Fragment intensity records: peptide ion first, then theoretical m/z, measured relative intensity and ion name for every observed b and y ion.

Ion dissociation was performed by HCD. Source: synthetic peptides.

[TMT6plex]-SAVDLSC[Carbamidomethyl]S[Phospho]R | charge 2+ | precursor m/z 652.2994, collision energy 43
175.1190 = 45 [y1]; 317.2022 = 19 [b1]; 388.2393 = 29 [b2]
487.3078 = 18 [b3]; 602.3347 = 100 [b4]; 715.4188 = 18 [b5]
802.4508 = 11 [b6]

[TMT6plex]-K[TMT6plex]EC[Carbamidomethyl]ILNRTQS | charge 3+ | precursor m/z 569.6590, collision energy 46
106.0499 = 13 [y1]; 234.1084 = 4 [y2]; 246.1323 = 13 [y4++]
294.2177 = 12 [b1++]; 335.1561 = 3 [y3]; 358.7390 = 41 [b2++]
359.6957 = 1 [y6++]; 438.7543 = 100 [b3++]; 491.2572 = 6 [y4]
495.2964 = 43 [b4++]; 551.8384 = 17 [b5++]; 587.4281 = 4 [b1]
605.3002 = 9 [y5]; 608.8599 = 20 [b6++]; 716.4707 = 3 [b2]
718.3842 = 16 [y6]; 831.4683 = 7 [y7]; 876.5013 = 4 [b3]
989.5854 = 2 [b4]; 991.4990 = 8 [y8]; 1120.5415 = 6 [y9]

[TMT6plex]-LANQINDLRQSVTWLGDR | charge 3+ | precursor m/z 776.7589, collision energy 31
175.1190 = 31 [y1]; 343.2543 = 8 [b1]; 665.8649 = 100 [y11++]
993.5112 = 8 [y17++]; 998.5468 = 54 [b7]; 1077.5789 = 23 [b17++]

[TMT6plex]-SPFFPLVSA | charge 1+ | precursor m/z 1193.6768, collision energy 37
177.0870 = 4 [y2]; 276.1554 = 4 [y3]; 317.2022 = 100 [b1]
414.2550 = 8 [b2]; 486.2922 = 8 [y5]; 561.3234 = 96 [b3]
633.3607 = 2 [y6]; 708.3918 = 71 [b4]; 805.4446 = 10 [b5]
918.5287 = 15 [b6]; 1017.5970 = 3 [b7]

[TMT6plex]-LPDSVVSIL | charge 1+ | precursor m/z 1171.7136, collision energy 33
245.1860 = 1 [y2]; 343.2543 = 100 [b1]; 440.3070 = 3 [b2]
555.3340 = 72 [b3]; 642.3660 = 44 [b4]; 741.4344 = 65 [b5]
829.4666 = 9 [y8]; 840.5028 = 51 [b6]; 927.5349 = 47 [b7]
1040.6189 = 17 [b8]